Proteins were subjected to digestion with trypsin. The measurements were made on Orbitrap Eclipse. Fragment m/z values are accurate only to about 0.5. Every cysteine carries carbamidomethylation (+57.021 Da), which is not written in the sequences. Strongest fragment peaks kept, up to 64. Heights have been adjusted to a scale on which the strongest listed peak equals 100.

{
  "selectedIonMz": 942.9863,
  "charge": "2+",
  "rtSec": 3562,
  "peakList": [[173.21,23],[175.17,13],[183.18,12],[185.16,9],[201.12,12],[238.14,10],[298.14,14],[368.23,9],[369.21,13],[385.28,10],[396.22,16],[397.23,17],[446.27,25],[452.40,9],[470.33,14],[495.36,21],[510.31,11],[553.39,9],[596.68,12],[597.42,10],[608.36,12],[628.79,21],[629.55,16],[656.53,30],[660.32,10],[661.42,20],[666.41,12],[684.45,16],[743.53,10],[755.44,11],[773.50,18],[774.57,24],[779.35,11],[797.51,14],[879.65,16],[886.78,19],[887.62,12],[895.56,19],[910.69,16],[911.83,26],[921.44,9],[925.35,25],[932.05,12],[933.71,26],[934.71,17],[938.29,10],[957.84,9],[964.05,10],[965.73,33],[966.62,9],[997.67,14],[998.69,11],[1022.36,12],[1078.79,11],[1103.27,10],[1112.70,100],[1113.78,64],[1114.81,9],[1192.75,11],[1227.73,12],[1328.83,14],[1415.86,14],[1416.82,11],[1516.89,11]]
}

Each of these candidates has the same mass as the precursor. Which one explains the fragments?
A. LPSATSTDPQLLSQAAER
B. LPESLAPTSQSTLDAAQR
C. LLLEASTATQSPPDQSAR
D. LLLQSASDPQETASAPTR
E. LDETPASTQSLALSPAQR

A.

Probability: 98%
Assigned peaks: [(1112.70, "y10"), (1113.78, "y10 13C"), (446.27, "y4"), (774.57, "y7"), (661.42, "y6"), (886.78, "y17 2+"), (773.50, "b8"), (1328.83, "y12"), (997.67, "y9-H2O"), (1415.86, "y13"), (298.14, "b3"), (470.33, "b5"), (369.21, "b4"), (175.17, "y1"), (1227.73, "y11"), (183.18, "a2"), (887.62, "y8"), (998.69, "y9-H2O 13C"), (1516.89, "y14"), (1416.82, "y13 13C"), (755.44, "b8-H2O"), (452.40, "b5-H2O")]